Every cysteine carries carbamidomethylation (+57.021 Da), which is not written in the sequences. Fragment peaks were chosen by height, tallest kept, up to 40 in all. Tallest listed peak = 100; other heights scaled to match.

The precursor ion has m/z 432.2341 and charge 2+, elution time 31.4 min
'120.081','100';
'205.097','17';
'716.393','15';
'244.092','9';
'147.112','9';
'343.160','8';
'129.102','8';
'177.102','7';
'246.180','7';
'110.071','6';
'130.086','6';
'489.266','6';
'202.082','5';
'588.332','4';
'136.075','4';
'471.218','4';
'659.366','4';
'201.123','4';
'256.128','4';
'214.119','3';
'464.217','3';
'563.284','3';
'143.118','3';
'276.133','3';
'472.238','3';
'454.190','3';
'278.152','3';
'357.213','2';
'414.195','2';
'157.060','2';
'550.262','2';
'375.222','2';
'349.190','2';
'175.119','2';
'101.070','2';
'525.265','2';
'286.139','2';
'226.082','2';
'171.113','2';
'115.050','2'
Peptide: FGAVNEVK, probability 99%
PTMs: none | Formula: C39H62N10O12 | Calculated monoisotopic mass: 862.4549 Da | Matched intensity: 80% | Bond coverage: 7 of 7 | Observed mass: 862.454 Da | Order not fixed by the main ion series: none
Fragment assignments:
'120.081','100' "imm. F";
'205.097','17' "b2";
'716.393','15' "y7";
'244.092','9' "internal NE";
'147.112','9' "y1";
'343.160','8' "internal VNE";
'129.102','8' "y1-H2O";
'177.102','7' "a2";
'246.180','7' "y2";
'110.071','6' "?";
'130.086','6' "y1-NH3";
'489.266','6' "y4";
'202.082','5' "?";
'588.332','4' "y5";
'136.075','4' "?";
'471.218','4' "?";
'659.366','4' "y6";
'201.123','4' "?";
'256.128','4' "?";
'214.119','3' "internal VN";
'464.217','3' "?";
'563.284','3' "?";
'143.118','3' "internal AV-CO";
'276.133','3' "b3";
'472.238','3' "y4-NH3";
'454.190','3' "?";
'278.152','3' "?";
'357.213','2' "y3-H2O";
'414.195','2' "internal AVNE";
'157.060','2' "?";
'550.262','2' "?";
'375.222','2' "y3";
'349.190','2' "?";
'175.119','2' "?";
'101.070','2' "?";
'525.265','2' "?";
'286.139','2' "?";
'226.082','2' "internal NE-H2O";
'171.113','2' "internal AV";
'115.050','2' "?"

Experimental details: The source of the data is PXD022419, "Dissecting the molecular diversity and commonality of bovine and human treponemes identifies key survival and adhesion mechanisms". Enzyme used for proteolysis: trypsin. Data acquired on Q Exactive.